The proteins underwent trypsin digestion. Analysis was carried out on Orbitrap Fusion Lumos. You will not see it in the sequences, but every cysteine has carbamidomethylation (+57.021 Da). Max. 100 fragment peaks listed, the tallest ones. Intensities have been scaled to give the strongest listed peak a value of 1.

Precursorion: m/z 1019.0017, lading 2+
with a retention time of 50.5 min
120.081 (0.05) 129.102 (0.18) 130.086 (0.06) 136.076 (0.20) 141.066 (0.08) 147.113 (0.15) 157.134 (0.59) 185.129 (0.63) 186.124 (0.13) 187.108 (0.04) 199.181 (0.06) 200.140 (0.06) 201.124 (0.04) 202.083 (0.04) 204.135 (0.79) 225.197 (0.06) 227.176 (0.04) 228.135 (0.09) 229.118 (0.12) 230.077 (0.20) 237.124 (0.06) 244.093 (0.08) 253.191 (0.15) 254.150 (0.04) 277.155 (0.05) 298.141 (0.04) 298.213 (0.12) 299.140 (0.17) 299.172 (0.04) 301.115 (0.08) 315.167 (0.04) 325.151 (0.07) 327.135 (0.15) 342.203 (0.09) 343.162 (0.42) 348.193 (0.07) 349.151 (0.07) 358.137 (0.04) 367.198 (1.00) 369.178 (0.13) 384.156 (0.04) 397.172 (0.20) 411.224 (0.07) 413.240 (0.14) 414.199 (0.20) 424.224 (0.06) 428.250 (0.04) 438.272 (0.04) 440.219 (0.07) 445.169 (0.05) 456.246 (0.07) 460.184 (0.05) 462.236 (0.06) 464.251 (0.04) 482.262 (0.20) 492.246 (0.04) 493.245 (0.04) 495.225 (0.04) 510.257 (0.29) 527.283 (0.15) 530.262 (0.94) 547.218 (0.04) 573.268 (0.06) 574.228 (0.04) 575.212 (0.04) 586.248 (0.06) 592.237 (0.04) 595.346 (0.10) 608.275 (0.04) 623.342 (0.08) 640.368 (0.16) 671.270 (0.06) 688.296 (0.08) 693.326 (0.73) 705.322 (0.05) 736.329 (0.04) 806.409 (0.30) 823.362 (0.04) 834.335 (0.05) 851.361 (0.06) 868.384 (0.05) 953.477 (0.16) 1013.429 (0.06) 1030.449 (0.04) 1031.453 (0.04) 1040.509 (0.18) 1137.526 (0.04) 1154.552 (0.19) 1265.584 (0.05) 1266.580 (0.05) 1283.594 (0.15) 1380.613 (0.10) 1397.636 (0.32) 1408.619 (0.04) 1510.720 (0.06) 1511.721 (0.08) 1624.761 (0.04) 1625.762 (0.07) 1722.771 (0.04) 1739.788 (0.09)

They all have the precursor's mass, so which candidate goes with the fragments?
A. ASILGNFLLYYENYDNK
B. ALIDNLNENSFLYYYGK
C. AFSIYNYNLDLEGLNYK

B, i.e. ALIDNLNENSFLYYYGK.

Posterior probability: 99%
Fragment ions: 120.08 -> imm. F; 129.10 -> y1-H2O; 130.09 -> y1-NH3; 136.08 -> imm. Y; 147.11 -> y1; 157.13 -> a2; 185.13 -> b2; 186.12 -> y2-H2O; 187.11 -> y2-NH3; 199.18 -> internal LI-CO; 200.14 -> internal NL-CO; 201.12 -> internal ID-CO; 202.08 -> internal NS; 204.14 -> y2; 227.18 -> internal LI; 228.14 -> internal NL; 229.12 -> internal ID; 230.08 -> internal DN; 244.09 -> internal NE; 277.16 -> internal LY; 298.21 -> b3; 299.14 -> internal YY-CO; 327.14 -> internal YY; 342.20 -> internal LID; 343.16 -> internal IDN; 348.19 -> internal SFL; 349.15 -> internal NSF; 358.14 -> internal NEN; 367.20 -> y3; 384.16 -> internal YYG; 413.24 -> b4; 424.22 -> internal FLY; 440.22 -> internal LYY; 445.17 -> internal NENS; 456.25 -> internal LIDN; 462.24 -> internal NSFL; 510.26 -> b5-NH3; 527.28 -> b5; 530.26 -> y4; 547.22 -> internal YYYG; 623.34 -> b6-NH3; 640.37 -> b6; 693.33 -> y5; 806.41 -> y6; 953.48 -> y7; 1040.51 -> y8; 1137.53 -> y9-NH3; 1154.55 -> y9; 1265.58 -> y10-H2O; 1266.58 -> y10-NH3; 1283.59 -> y10; 1380.61 -> y11-NH3; 1397.64 -> y11; 1510.72 -> y12; 1511.72 -> y12 13C; 1624.76 -> y13; 1625.76 -> y13 13C; 1722.77 -> y14-NH3; 1739.79 -> y14